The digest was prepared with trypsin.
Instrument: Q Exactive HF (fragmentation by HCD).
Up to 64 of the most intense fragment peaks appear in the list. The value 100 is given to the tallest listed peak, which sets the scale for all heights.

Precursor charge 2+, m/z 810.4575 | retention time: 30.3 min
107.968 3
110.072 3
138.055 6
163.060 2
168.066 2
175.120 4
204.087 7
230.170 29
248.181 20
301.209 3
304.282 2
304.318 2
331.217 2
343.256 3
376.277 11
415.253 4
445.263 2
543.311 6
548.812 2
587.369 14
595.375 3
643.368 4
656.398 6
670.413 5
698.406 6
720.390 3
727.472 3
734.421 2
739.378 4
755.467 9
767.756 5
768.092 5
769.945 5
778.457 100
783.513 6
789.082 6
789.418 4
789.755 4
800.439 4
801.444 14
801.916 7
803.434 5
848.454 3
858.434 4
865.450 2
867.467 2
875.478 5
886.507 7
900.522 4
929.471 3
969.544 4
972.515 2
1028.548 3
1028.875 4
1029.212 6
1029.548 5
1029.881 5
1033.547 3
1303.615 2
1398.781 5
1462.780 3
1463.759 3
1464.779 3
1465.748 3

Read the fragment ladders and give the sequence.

The precursor appears at m/z 810.4575 with charge 2+; its neutral mass is 1618.900 Da.

Beginning at water plus a proton (19.018), read the y ions from the C-terminus:
y1 376.277: +357.259 = K(+229.16)
y3 587.369: +211.092 = a gap that could be N + P
y4 734.421: +147.052 = M(+15.99)
y5 865.450: +131.029 = M
The last y ion falls 754.46 short of MH+, which corresponds to an unresolved gap

b series (read from the N-terminus; start 1.007, a proton):
b2 415.253: +414.246 = a gap that could be A + N, or G + Q, after taking off the terminal +229.16
b3 543.311: +128.058 = Q
b4 656.398: +113.087 = L/I
b5 755.467: +99.069 = V
b6 886.507: +131.040 = M
b7 1033.547: +147.040 = M(+15.99)
The last b ion falls 568.35 short of MH+ minus water, which corresponds to an unresolved gap

Reading, N- to C-terminus: [414.246 Da]QLVMM[Oxidation][211.092 Da]K[TMT6plex] (unresolved stretches are given as masses). Read L as L or I.

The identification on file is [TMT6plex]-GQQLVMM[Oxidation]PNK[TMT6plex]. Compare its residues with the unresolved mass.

414.246 Da is [TMT6plex]-GQ, whose residues add up to 414.243.
211.092 Da is PN, whose residues add up to 211.096.
Its calculated mass is 1618.894 Da, and the precursor gives 1618.900.

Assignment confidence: confident, 99%
What each peak is: 376.277 (y1) | 587.369 (y3) | 734.421 (y4) | 865.450 (y5) | 415.253 (b2) | 543.311 (b3) | 656.398 (b4) | 755.467 (b5) | 886.507 (b6) | 1033.547 (b7) | 670.413 (y4-CH4SO) | 900.522 (y6-CH4SO) | 969.544 (b7-CH4SO) | 727.472 (a5) | 778.457 (precursor-CH4SO^2) | 801.444 (precursor-H2O^2) | 230.170 (cleaved tag)